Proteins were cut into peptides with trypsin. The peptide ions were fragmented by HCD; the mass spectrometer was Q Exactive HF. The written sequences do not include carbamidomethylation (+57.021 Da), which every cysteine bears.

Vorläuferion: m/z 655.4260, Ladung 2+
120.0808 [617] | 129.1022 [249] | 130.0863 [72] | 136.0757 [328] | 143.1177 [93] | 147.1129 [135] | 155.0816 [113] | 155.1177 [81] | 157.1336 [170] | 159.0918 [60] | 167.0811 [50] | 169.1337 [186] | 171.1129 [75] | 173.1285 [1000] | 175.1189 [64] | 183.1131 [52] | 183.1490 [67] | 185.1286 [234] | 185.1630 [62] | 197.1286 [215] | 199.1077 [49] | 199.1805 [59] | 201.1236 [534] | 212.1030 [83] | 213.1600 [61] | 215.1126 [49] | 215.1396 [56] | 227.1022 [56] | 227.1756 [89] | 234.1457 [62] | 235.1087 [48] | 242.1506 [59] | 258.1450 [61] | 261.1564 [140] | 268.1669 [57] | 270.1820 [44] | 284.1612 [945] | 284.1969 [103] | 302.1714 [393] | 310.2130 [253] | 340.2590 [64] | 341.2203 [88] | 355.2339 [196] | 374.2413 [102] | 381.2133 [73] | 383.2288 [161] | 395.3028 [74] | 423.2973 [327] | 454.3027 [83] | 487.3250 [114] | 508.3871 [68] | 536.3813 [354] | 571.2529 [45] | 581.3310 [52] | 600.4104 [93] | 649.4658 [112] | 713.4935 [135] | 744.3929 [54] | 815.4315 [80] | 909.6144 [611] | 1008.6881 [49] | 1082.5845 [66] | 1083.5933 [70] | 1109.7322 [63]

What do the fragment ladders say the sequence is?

The precursor ion (m/z 655.4260, charge 2+) has a neutral mass of 1308.837 Da.

y series from the C-terminal end, starting value H2O + H+ (19.018):
y1 147.1129: +128.0951 = K
y2 261.1564: +114.0435 = N
y3 374.2413: +113.0849 = L/I
y4 487.3250: +113.0837 = L/I
y5 600.4104: +113.0854 = L/I
y6 713.4935: +113.0831 = L/I
y8 909.6144: +196.1209 = perhaps P + V (order unknown)
y9 1008.6881: +99.0737 = V
y10 1109.7322: +101.0441 = T
From the last y ion up to MH+: 200.11 = perhaps L/I + S, or T + V (order unknown)

With a proton (1.007) as the starting point, the b ladder from the N-terminus reads:
b2 201.1236: +200.1163 = perhaps L/I + S, or T + V (order unknown)
b3 302.1714: +101.0478 = T

Reading, N- to C-terminus: (200.1163 Da)TV(196.1209 Da)LLLLNK (unresolved stretches are given as masses). I and L are not distinguished.

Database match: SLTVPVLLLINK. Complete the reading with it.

- SL: calculated 200.116, observed 200.1163
- PV: calculated 196.121, observed 196.1209
The whole peptide comes to 1308.838 Da, against 1308.837 measured.

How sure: 99%
Ions assigned: 129.1022 (y1-H2O), 130.0863 (y1-NH3), 147.1129 (y1), 169.1337 (int. VP-CO), 173.1285 (a2), 183.1131 (b2-H2O), 197.1286 (int. VP), 199.1805 (int. LL-CO), 201.1236 (b2), 213.1600 (int. VL), 215.1396 (int. LT), 227.1756 (int. LL), 261.1564 (y2), 284.1612 (b3-H2O), 302.1714 (b3), 310.2130 (int. PVL), 340.2590 (int. LLL), 341.2203 (int. LIN), 374.2413 (y3), 383.2288 (b4-H2O), 423.2973 (int. PVLL), 454.3027 (int. LLIN), 487.3250 (y4), 536.3813 (int. PVLLL), 600.4104 (y5), 649.4658 (int. PVLLLI), 713.4935 (y6), 909.6144 (y8), 1008.6881 (y9), 1109.7322 (y10)